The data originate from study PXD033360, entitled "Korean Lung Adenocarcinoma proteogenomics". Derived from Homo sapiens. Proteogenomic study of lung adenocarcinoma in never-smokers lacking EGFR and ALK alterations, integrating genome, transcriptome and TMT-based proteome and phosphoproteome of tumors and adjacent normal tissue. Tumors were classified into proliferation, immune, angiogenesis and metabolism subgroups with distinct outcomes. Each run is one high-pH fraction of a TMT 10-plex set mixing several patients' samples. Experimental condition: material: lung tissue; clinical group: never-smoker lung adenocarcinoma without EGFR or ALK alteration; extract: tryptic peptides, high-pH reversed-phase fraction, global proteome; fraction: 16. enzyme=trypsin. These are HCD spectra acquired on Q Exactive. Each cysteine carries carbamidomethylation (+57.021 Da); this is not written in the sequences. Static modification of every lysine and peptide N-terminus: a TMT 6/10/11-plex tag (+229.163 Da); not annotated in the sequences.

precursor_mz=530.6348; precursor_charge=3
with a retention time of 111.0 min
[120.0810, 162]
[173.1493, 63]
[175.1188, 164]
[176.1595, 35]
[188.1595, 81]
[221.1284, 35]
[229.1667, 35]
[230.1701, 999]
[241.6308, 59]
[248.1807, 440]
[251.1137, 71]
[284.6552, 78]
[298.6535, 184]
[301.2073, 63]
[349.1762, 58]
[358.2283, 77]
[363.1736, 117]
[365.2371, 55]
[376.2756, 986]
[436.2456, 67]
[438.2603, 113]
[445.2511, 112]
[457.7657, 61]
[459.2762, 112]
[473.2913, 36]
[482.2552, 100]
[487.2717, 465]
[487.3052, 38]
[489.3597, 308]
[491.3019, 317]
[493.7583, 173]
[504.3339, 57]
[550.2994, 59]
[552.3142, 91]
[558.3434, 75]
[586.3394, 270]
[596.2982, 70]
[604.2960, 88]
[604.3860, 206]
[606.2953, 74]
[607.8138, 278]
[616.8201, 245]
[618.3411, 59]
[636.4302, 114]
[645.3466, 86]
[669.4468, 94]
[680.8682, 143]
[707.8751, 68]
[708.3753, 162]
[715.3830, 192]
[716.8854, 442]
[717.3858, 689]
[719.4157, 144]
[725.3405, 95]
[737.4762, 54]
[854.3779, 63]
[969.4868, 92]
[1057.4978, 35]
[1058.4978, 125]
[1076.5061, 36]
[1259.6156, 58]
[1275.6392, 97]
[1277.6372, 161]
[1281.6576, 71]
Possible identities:
1) AGEVERDLDK | 99%
Molecular formula: C62[13C]8H118N16[15N]2O23
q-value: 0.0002
Protein match: Plectin (PLEC, Q15149)
Organism: Homo sapiens
Order not shown by the fragments: none
Interpreted peaks:
[120.0810, 162] [?]
[173.1493, 63] [?]
[175.1188, 164] [?]
[176.1595, 35] [?]
[188.1595, 81] [?]
[221.1284, 35] [?]
[229.1667, 35] [?]
[230.1701, 999] [intact tag]
[241.6308, 59] [?]
[248.1807, 440] [?]
[251.1137, 71] [?]
[284.6552, 78] [?]
[298.6535, 184] [?]
[301.2073, 63] [b1]
[349.1762, 58] [?]
[358.2283, 77] [b2]
[363.1736, 117] [?]
[365.2371, 55] [?]
[376.2756, 986] [y1]
[436.2456, 67] [b6++]
[438.2603, 113] [y5++]
[445.2511, 112] [?]
[457.7657, 61] [?]
[459.2762, 112] [a3]
[473.2913, 36] [y2-H2O]
[482.2552, 100] [?]
[487.2717, 465] [b3]
[487.3052, 38] [?]
[489.3597, 308] [?]
[491.3019, 317] [y2]
[493.7583, 173] [b7++]
[504.3339, 57] [?]
[550.2994, 59] [b8++]
[552.3142, 91] [y7++]
[558.3434, 75] [a4]
[586.3394, 270] [b4]
[596.2982, 70] [?]
[604.2960, 88] [?]
[604.3860, 206] [y3]
[606.2953, 74] [?]
[607.8138, 278] [b9++]
[616.8201, 245] [?]
[618.3411, 59] [?]
[636.4302, 114] [?]
[645.3466, 86] [y9++]
[669.4468, 94] [?]
[680.8682, 143] [?]
[707.8751, 68] [?]
[708.3753, 162] [?]
[715.3830, 192] [b5]
[716.8854, 442] [?]
[717.3858, 689] [?]
[719.4157, 144] [y4]
[725.3405, 95] [?]
[737.4762, 54] [?]
[854.3779, 63] [?]
[969.4868, 92] [b7-NH3]
[1057.4978, 35] [?]
[1058.4978, 125] [?]
[1076.5061, 36] [?]
[1259.6156, 58] [?]
[1275.6392, 97] [?]
[1277.6372, 161] [?]
[1281.6576, 71] [?]